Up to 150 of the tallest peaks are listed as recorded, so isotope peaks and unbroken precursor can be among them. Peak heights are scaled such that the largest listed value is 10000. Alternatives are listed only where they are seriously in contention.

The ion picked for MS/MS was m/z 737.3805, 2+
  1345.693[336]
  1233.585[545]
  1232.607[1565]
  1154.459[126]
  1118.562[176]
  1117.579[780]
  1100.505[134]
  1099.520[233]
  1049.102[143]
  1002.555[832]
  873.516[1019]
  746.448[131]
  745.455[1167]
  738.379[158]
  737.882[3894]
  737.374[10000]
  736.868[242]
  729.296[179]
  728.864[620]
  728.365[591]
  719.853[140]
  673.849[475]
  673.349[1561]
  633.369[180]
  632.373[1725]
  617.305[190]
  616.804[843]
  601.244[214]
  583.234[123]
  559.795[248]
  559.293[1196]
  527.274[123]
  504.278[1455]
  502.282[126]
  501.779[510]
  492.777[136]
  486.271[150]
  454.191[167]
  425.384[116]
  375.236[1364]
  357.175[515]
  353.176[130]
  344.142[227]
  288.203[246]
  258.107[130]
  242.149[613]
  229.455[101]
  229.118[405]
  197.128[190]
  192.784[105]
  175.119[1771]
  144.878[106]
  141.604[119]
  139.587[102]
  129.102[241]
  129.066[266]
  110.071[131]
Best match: GALDDEQLKESIR - 99%
Modified residues: none | Elemental formula: C61H104N18O24 | Monoisotopic mass: 1472.7471 Da | Error: -0.4 ppm | Protein: D-3-phosphoglycerate dehydrogenase (serA, P0A9T2) | Position in protein: 40-52 | Species: Escherichia coli | Measured neutral mass: 1472.746 Da | Residues whose order the peaks leave open: G1-A2
Peak assignments:
129.066  b2
175.119  y1
229.118  int(LD)
242.149  b3
258.107  int(EQ)
288.203  y2
344.142  int(LDD)
357.175  b4
375.236  y3
454.191  b5-H2O
486.271  y4-H2O
492.777  y8-H2O^2
501.779  y8^2
502.282  y8^2+i
504.278  y4
559.293  y9^2
559.795  y9^2+i
583.234  b6-H2O
601.244  b6
616.804  y10^2
617.305  y10^2+i
632.373  y5
673.349  y11^2
673.849  y11^2+i
728.365  prec-H2O^2
728.864  prec-NH3^2
729.296  b7
737.374  prec^2
737.882  prec^2+i
738.379  prec^2+2i
745.455  y6
873.516  y7
1002.555  y8
1099.520  b10
1117.579  y9
1232.607  y10
1345.693  y11

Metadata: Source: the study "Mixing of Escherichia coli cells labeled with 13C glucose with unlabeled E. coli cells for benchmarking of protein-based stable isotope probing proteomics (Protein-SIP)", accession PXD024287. Sampled organism(s): Escherichia coli. Experimental condition: strain: K-12; material: cell pellet; medium: M9 minimal medium with glucose. For digestion, trypsin was used. Acquisition details: instrument Q Exactive Plus, fragmentation HCD.